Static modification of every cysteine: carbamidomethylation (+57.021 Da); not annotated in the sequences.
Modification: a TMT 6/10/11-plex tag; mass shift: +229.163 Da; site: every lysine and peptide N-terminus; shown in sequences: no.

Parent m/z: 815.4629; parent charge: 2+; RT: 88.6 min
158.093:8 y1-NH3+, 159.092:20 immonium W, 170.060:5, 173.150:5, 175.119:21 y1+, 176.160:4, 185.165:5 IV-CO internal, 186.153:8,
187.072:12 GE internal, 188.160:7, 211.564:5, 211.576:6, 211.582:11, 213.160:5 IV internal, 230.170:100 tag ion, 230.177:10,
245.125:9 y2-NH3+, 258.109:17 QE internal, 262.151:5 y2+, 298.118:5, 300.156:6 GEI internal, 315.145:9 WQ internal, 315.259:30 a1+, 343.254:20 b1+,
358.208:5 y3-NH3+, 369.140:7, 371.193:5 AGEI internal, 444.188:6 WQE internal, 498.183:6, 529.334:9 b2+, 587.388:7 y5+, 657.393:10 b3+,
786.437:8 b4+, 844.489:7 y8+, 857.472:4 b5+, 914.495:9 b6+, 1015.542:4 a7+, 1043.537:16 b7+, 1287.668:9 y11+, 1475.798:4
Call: IWQEAGEIVLSR
Posterior probability: 99%
Chemical formula: C71[13C]4H121N18[15N]O21 | Calculated mass: 1628.9089 Da | Precursor error: +1.4 ppm | Matched intensity: 81% | Backbone bonds with an ion: 9 of 11 | Source protein: Chromosome transmission fidelity protein 18 homolog (cutlet, Q8IQ05) | Protein's organism: Drosophila melanogaster

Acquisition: The analysed material came from Drosophila melanogaster. Recorded for this sample: material: whole embryos; time: 3-5 h after egg laying (post-MZT); extract: iPOND streptavidin pull-down of EdU-labelled nascent chromatin; multiplexed conditions: EdU pulse and thymidine chase replicates. Proteolytic enzyme: trypsin. MS/MS fragmentation: HCD.